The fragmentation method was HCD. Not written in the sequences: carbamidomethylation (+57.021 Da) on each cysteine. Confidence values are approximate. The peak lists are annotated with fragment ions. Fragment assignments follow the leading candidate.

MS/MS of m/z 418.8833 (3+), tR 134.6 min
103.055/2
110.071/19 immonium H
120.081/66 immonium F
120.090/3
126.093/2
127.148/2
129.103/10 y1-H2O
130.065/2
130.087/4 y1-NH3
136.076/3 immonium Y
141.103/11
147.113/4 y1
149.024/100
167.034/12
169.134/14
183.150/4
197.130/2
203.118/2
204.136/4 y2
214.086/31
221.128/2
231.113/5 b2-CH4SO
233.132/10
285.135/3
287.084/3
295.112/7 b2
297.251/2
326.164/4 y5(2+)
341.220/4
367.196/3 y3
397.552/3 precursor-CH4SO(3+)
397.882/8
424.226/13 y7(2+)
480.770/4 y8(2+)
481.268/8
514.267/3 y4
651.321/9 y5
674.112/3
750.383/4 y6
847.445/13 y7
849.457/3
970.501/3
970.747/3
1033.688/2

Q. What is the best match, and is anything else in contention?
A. FM[Oxidation]LPVHFYGK [almost certain, 99%]